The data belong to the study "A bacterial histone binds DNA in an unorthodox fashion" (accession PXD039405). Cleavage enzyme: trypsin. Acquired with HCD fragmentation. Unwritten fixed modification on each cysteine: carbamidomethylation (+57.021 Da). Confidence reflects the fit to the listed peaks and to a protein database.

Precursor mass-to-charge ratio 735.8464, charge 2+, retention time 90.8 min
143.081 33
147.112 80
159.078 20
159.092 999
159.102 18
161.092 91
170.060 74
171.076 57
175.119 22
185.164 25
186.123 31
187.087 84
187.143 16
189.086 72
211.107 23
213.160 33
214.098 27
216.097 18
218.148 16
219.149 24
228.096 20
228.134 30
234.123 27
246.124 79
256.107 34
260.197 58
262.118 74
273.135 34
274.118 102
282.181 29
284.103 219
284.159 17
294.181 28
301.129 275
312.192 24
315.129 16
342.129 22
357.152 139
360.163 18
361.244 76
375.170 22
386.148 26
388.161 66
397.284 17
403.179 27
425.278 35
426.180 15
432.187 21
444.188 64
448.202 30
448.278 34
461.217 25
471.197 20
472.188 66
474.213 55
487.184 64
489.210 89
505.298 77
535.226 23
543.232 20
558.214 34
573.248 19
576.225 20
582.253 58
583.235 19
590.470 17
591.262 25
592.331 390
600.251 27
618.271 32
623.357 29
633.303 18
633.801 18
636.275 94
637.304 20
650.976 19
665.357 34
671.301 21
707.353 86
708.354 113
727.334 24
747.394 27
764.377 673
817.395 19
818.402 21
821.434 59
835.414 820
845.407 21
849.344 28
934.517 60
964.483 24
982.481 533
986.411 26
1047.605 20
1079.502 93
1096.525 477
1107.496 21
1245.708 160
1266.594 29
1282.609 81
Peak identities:
147.112: y1 +K
260.197: y2 +I
361.244: y3 +T
448.278: y4 +S
505.298: y5 +G
592.331: y6 +S
707.353: y7 +D
764.377: y8 +G
835.414: y9 +A
982.481: y10 +F
1096.525: y11 +N
1282.609: y12 +W
189.086: b2 +TS
375.170: b3 +W
489.210: b4 +N
636.275: b5 +F
817.395: y9-H2O
964.483: y10-H2O
1079.502: y11-NH3
171.076: b2-H2O
357.152: b3-H2O
471.197: b4-H2O
472.188: b4-NH3
618.271: b5-H2O
161.092: a2
461.217: a4
727.334: prec-NH3++
234.123: internal NF-CO
246.124: internal SW-CO
256.107: internal SW-H2O
262.118: internal NF
273.135: internal WN-CO
274.118: internal SW
301.129: internal WN
388.161: internal SWN
535.226: internal SWNF
159.092: Imm-W
Peptide call: TSWNFAGDSGSTIK [very high]
Mods: none | Molecular formula: C64H95N17O23 | Calculated monoisotopic mass: 1469.6787 Da | Matched intensity: 73% | Bond coverage: 12 of 13 | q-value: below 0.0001 | Protein: Uncharacterized protein (Bd2212, Q6ML11) | Residues: 797-810 | Neutral mass: 1469.678 Da | Stretches of unproven order: T1-S2